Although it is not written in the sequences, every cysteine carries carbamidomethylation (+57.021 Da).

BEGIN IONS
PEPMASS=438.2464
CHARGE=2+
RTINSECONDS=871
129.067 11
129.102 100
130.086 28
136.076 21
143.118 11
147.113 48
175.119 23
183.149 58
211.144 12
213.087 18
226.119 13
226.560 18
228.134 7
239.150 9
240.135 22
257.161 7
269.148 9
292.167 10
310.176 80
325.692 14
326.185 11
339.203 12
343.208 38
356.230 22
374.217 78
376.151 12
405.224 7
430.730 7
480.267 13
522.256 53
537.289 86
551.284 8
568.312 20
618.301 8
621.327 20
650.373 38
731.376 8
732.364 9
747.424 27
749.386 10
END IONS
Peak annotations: [(129.07, "b2"), (175.12, "y1"), (226.12, "b3"), (269.15, "y5^2"), (325.69, "y6^2"), (326.19, "y3-NH3"), (339.20, "b4"), (343.21, "y3"), (374.22, "y7^2"), (405.22, "int. PLGH"), (480.27, "y4"), (537.29, "y5"), (650.37, "y6"), (747.42, "y7")]
Sequences that fit:
1. GAPLGHPAR | 0.99
Modifications: none
Cleavages seen: 6 of 8
From protein: Enoyl-(Acyl-carrier-protein) reductase II (Ferpe_0889, H9UBV8)
Peptide ends: one end was not made by the enzyme
Order not shown by the fragments: G1-A2, P7-A8

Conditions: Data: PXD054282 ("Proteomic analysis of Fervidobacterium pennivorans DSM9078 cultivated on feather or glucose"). Organism: Fervidobacterium pennivorans DSM 9078. Sample conditions: strain: DSM 9078; genome: CP003260. Proteins were cut into peptides with trypsin. Measured on Orbitrap Exploris 480.